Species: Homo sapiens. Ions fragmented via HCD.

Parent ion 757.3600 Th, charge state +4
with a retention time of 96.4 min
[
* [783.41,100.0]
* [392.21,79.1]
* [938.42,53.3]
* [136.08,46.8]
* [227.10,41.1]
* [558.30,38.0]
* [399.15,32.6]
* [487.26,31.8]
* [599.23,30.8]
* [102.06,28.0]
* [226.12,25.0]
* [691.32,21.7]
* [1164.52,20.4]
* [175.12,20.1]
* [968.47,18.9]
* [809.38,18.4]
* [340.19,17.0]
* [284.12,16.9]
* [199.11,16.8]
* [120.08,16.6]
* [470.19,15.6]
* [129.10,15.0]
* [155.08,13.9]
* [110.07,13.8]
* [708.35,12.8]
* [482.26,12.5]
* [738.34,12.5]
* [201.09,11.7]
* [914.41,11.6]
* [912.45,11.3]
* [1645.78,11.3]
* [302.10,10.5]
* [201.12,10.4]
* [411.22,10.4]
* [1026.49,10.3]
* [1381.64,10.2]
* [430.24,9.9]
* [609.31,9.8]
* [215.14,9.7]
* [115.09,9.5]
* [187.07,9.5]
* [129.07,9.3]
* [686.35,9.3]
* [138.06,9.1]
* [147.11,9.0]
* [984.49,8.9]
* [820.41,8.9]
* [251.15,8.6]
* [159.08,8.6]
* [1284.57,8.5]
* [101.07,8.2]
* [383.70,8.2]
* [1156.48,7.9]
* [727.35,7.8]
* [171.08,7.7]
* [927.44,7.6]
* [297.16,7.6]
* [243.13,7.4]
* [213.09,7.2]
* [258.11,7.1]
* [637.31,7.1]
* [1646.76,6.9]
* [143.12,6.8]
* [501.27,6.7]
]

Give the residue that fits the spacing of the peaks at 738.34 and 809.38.
The peaks are 71.04 apart, matching alanine (A) with residue mass 71.04.

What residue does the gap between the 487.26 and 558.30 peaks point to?
Between the peaks lies a gap of 71.04, matching alanine (A), for which the residue mass is 71.04.

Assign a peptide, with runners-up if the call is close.
IHSAAEEAEPEPELAAPGEDAEPQAGPSAR - 99%

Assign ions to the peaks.
- 175.12: y1 +R
- 430.24: y4 +PSA
- 487.26: y5 +G
- 558.30: y6 +A
- 686.35: y7 +Q
- 783.41: y8 +P
- 392.21: y8^2
- 912.45: y9 +E
- 1284.57: y13
- 1381.64: y14 +P
- 691.32: y14^2
- 251.15: b2 +IH
- 609.31: b6
- 738.34: b7 +E
- 809.38: b8 +A
- 938.42: b9 +E
- 1164.52: b11 +PE
- 1645.78: b16
- 383.70: y8-NH3^2
- 129.07: internal AG
- 155.08: internal PG
- 159.08: internal SA
- 187.07: internal GE
- 199.11: internal EP-CO
- 201.09: internal AE
- 215.14: internal EL-CO
- 226.12: internal PQ
- 227.10: internal EP
- 243.13: internal EL
- 284.12: internal PGE
- 297.16: internal PQA
- 302.10: internal GED
- 340.19: internal PEL
- 399.15: internal PGED
- 411.22: internal PELA
- 470.19: internal PGEDA
- 482.26: internal PELAA
- 599.23: internal PGEDAE
- 101.07: immonium Q
- 102.06: immonium E
- 110.07: immonium H

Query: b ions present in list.
b2, b6, b7, b8, b9, b11 and b16.